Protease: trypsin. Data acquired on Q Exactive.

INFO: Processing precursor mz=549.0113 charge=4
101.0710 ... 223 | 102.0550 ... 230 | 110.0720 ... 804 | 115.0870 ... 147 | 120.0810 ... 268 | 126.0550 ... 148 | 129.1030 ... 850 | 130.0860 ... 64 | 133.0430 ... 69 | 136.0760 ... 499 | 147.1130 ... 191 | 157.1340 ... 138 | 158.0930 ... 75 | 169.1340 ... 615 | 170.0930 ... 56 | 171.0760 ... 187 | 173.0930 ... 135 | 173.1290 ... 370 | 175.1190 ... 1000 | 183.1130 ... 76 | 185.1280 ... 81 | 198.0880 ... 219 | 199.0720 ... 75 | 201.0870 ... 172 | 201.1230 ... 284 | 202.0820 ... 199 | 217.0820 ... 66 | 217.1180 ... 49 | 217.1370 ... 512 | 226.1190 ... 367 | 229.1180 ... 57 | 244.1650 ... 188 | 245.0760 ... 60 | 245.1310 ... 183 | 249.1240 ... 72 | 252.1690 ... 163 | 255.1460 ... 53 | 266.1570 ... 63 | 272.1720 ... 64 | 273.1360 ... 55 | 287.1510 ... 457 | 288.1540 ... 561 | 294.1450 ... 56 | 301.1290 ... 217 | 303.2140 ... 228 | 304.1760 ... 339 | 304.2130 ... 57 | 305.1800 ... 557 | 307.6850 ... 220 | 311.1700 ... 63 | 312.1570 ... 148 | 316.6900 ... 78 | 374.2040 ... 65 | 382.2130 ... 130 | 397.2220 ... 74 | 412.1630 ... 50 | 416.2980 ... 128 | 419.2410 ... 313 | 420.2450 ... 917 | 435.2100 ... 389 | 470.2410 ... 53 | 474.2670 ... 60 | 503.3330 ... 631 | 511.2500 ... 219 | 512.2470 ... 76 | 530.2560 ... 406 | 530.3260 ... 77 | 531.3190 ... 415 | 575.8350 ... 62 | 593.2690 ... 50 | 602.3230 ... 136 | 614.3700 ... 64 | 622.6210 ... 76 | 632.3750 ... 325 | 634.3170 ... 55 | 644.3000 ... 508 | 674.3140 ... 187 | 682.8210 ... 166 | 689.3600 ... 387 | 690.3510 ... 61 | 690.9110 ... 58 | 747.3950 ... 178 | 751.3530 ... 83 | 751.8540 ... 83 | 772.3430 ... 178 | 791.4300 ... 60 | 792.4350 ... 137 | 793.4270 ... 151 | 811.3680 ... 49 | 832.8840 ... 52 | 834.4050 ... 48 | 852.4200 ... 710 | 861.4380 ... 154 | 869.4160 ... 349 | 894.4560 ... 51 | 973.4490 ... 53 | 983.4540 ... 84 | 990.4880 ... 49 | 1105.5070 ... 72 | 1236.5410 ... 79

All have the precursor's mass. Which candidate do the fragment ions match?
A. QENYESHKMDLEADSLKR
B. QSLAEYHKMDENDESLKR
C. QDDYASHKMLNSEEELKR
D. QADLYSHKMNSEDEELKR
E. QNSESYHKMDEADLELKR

Option B: QSLAEYHKMDENDESLKR. Number of matched b and y ions: 5 for A, 16 for B, 3 for C, 3 for D and 3 for E.

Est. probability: 99%
Identified fragments:
175.1190: y1
110.0720: imm H
503.3330: y4
136.0760: imm Y
632.3750: y5
102.0550: imm E
303.2140: y2
101.0710: a1
307.6850: y5-H2O²⁺
511.2500: b5-H2O
198.0880: b2-H2O
674.3140: b6-H2O
772.3430: b13-H2O²⁺
747.3950: y6
682.8210: y11²⁺
252.1690: y4²⁺
861.4380: y7
312.1570: b3-NH3
382.2130: b4-H2O
416.2980: y3
751.8540: y12²⁺ isotope
751.3530: y12²⁺
1236.5410: y10
316.6900: y5²⁺
158.0930: y1-NH3
199.0720: b2-NH3
1105.5070: y9
374.2040: y6²⁺
614.3700: y5-H2O
311.1700: b3-H2O
470.2410: b8-H2O²⁺
973.4490: y8-NH3
832.8840: y13²⁺
593.2690: b10-H2O²⁺
990.4880: y8
811.3680: b7-H2O